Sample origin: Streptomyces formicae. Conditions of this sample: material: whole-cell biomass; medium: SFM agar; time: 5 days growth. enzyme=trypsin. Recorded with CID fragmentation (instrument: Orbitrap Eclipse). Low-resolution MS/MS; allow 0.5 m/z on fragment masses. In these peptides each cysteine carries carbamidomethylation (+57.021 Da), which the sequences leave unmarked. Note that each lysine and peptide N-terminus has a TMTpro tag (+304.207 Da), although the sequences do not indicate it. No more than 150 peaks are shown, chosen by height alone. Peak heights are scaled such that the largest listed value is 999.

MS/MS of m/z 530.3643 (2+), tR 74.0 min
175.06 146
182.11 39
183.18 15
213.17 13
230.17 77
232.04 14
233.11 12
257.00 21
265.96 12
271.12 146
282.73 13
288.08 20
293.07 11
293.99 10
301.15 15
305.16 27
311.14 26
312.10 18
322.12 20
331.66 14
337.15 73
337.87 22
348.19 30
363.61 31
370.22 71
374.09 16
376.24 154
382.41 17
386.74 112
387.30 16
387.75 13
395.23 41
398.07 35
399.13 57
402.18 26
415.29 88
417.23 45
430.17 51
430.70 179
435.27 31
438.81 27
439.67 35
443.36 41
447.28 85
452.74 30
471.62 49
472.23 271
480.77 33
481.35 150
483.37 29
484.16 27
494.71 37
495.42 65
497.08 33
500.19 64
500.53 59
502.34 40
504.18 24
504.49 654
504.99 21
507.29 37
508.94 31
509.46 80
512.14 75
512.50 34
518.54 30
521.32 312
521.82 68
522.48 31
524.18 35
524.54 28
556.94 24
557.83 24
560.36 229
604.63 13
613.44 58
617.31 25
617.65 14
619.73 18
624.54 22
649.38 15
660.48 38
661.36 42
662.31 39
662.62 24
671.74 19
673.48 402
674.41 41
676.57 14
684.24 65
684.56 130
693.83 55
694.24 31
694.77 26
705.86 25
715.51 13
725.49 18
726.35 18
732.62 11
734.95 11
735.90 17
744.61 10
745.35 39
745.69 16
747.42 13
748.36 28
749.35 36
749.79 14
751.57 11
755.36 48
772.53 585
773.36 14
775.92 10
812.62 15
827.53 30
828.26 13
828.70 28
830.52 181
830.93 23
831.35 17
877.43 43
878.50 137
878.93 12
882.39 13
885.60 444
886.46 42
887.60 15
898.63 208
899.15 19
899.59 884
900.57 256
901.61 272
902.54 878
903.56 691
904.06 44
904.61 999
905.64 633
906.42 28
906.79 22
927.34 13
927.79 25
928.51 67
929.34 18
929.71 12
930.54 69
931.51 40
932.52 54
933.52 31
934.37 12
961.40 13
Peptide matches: {"AAILVLR": 0.95}
Calculated mass: 1058.7137 Da; Intensity explained: 22%; Bonds covered: 6 of 6; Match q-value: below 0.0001; Observed mass: 1058.714 Da
Explained peaks: {"175.06": "y1", "271.12": "y2-NH3", "370.22": "y3-NH3", "376.24": "b1", "447.28": "b2", "483.37": "y4-NH3", "521.32": "precursor-H2O 2+", "560.36": "b3", "613.44": "y5", "673.48": "b4", "674.41": "b4 M+1", "684.56": "y6", "772.53": "b5", "773.36": "b5 M+1", "885.60": "b6", "886.46": "b6 M+1"}